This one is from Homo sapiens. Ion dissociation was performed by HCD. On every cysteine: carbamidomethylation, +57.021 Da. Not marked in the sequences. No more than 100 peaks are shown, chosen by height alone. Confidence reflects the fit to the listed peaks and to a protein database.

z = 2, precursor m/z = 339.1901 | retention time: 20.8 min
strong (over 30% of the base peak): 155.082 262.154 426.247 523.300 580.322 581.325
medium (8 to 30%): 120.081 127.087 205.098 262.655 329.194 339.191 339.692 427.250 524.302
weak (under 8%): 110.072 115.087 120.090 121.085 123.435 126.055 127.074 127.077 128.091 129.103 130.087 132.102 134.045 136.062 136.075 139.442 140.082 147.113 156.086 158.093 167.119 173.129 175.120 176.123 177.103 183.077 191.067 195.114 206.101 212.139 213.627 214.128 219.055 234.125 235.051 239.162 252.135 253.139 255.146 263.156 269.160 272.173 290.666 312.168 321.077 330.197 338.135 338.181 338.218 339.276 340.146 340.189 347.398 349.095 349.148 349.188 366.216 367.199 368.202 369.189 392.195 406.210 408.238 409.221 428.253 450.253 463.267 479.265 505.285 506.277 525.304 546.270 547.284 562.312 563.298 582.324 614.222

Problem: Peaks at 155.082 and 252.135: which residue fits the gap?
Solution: Measured gap 97.053 versus residue mass 97.053: a match to proline (P).

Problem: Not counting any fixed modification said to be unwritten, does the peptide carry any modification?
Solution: None.

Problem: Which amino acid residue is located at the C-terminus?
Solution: R, that is, arginine.

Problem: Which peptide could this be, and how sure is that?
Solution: PGPPGPR (99%)

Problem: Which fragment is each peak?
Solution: {"580.322": "y6", "426.247": "y4", "262.154": "y5^2", "523.300": "y5", "155.082": "b2", "581.325": "y6 iso1", "339.191": "p^2", "427.250": "y4 iso1", "262.655": "y5^2 iso1", "524.302": "y5 iso1", "127.087": "a2", "339.692": "p^2 iso1", "329.194": "y3", "252.135": "b3", "213.627": "y4^2", "175.120": "y1", "582.324": "y6 iso2", "409.221": "y4-NH3", "156.086": "b2 iso1", "563.298": "y6-NH3", "349.188": "b4", "506.277": "y5-NH3", "263.156": "y5^2 iso2", "255.146": "y2-NH3", "428.253": "y4 iso2", "406.210": "b5", "312.168": "y3-NH3", "330.197": "y3 iso1", "195.114": "internal PP", "272.173": "y2", "234.125": "b3-H2O", "253.139": "b3 iso1", "525.304": "y5 iso2", "128.091": "a2 iso1", "214.128": "y4^2 iso1", "158.093": "y1-NH3", "290.666": "y6^2", "408.238": "y4-H2O", "167.119": "internal PP-CO", "176.123": "y1 iso1"}